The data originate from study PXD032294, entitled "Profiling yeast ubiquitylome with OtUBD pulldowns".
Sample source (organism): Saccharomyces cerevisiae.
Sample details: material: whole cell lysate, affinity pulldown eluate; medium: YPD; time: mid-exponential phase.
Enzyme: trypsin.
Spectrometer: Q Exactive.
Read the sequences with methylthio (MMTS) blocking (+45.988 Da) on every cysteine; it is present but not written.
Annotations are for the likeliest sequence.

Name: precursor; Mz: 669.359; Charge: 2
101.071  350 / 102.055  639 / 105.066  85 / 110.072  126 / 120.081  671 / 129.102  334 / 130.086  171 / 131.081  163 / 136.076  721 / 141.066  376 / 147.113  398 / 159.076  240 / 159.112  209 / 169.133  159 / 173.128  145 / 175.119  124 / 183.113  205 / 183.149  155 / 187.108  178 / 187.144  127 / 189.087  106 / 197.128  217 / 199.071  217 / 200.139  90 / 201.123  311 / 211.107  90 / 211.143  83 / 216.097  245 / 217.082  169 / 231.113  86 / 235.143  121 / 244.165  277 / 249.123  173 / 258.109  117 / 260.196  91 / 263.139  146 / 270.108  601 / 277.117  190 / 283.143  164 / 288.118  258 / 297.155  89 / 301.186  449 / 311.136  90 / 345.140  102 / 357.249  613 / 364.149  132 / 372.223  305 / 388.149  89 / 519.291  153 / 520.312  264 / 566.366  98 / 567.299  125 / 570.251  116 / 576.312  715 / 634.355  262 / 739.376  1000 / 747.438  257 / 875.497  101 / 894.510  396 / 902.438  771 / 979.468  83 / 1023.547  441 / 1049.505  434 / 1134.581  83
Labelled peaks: imm Y = 136.076, y(9)++ = 576.312, imm F = 120.081, imm E = 102.055, y(3)+ = 357.249, y(8)+ = 1023.547, y(1)+ = 147.113, y(7)+ = 894.510, imm Q = 101.071, y(1)-H2O+ = 129.102, y(4)+ = 520.312, y(5)+ = 634.355, y(6)+ = 747.438, a(2)+ = 159.112, b(2)+ = 187.108, y(1)-NH3+ = 130.086, y(9)-H2O++ = 567.299, internal SQE = 345.140, y(2)+ = 260.196, b(3)-H2O+ = 297.155, y(9)-NH3+ = 1134.581
Sequences that fit:
#1 VSQEFLNYPIK	99%
Modifications: none; Calculated monoisotopic mass: 1336.7027 Da; Explained intensity: 43%; From protein: Midasin (MDN1, Q12019); Residues: 3324-3334; Order not shown by the fragments: V1-S2